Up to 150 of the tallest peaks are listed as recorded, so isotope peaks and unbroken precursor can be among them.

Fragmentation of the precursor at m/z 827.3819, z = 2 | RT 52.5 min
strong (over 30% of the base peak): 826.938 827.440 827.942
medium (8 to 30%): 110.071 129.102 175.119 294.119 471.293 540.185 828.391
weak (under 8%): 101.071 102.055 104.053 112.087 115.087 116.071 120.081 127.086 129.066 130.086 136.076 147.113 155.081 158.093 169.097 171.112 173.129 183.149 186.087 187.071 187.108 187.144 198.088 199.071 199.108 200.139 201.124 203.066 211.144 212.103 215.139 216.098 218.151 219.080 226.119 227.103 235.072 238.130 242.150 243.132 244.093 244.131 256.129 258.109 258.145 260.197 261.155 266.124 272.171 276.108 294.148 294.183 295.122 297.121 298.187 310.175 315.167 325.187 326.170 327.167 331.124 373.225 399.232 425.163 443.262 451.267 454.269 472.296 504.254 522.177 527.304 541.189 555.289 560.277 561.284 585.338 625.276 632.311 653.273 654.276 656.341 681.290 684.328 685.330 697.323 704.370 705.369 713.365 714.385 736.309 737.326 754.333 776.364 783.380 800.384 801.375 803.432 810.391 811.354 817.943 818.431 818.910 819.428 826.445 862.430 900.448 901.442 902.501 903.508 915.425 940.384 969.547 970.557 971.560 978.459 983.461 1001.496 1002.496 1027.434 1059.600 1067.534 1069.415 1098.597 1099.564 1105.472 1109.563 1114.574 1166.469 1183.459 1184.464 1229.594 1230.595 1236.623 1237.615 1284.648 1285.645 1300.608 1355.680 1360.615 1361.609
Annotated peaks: 147.113: y1+ +K | 261.155: y2+ +N | 471.293: y4+ +PL | 585.338: y5+ +N | 714.385: y6+ +E | 900.448: y8+ +GE | 1001.496: y9+ +T | 1114.574: y10+ +I | 1229.594: y11+ +D | 1360.615: y12+ +M | 294.119: b2+ +[Formyl]-QH | 425.163: b3+ +M | 540.185: b4+ +D | 653.273: b5+ +I | 754.333: b6+ +T | 811.354: b7+ +G | 940.384: b8+ +E | 1069.415: b9+ +E | 1183.459: b10+ +N | 129.102: y1-H2O+ | 130.086: y1-NH3+ | 244.131: y2-NH3+ | 454.269: y4-NH3+ | 983.461: y9-H2O+ | 276.108: b2-H2O+ | 522.177: b4-H2O+ | 736.309: b6-H2O+ | 129.066: a1+ | 266.124: a2+ | 625.276: a5+ | 325.187: internal-NPL | 101.071: imm(Q) | 102.055: imm(E) | 104.053: imm(M) | 110.071: imm(H) | 295.122: b2+ 13C | 472.296: y4+ 13C | 541.189: b4+ 13C | 654.276: b5+ 13C | 1002.496: y9+ 13C | 1184.464: b10+ 13C | 1230.595: y11+ 13C | 1361.609: y12+ 13C
Possible peptides:
* [Formyl]-QHMDITGEENPLNK 85%
Mods: formylation on the N-terminus
Theoretical neutral mass: 1652.7464 Da
Cleavages seen: 11 of 13
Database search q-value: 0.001
Protein match: Aminopeptidase B (RNPEP, Q9H4A4)
Precursor neutral mass: 1652.749 Da

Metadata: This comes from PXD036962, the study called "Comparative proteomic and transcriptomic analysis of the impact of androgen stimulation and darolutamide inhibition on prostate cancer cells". The sample derives from Homo sapiens. The sample was digested using trypsin. The instrument was Q Exactive Plus, and the fragmentation method was HCD.